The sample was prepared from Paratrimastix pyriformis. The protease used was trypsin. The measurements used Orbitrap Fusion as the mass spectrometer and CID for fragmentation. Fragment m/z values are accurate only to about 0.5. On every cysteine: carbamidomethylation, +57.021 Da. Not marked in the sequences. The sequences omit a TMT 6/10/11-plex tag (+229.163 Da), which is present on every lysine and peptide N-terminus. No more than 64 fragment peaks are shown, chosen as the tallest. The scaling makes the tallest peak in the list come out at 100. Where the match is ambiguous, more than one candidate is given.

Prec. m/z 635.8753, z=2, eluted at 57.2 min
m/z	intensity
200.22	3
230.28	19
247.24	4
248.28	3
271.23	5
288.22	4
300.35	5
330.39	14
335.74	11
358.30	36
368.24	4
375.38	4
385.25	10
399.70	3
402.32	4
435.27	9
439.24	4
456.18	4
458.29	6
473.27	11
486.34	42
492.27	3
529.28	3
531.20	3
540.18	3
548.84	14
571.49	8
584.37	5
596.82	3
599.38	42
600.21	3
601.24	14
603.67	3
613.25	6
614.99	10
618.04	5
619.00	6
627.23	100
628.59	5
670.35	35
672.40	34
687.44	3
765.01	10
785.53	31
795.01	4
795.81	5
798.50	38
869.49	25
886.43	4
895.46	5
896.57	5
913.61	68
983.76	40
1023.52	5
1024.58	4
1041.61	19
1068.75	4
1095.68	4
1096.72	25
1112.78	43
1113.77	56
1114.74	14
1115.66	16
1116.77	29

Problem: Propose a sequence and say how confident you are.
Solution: QQLAQANLR
Reliability: 99%

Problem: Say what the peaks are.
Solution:
271.23,y2-NH3
288.22,y2
330.39,a1
358.30,b1
385.25,y3-NH3
402.32,y3
458.29,a2
473.27,y4
486.34,b2
571.49,a3
584.37,y5-NH3
599.38,b3
600.21,b3 isotope
601.24,y5
627.23,parent-H2O 2+
670.35,b4
672.40,y6
785.53,y7
798.50,b5
869.49,b6
896.57,y8-NH3
913.61,y8
1068.75,a8
1096.72,b8

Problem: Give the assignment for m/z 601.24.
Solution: m/z 601.24 is assigned as y5, that is, the last 5 residues (QANLR), charge 1+.

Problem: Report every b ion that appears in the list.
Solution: b1, b2, b3, b4, b5, b6 and b8.

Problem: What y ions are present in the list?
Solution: y2, y3, y4, y5, y6, y7 and y8.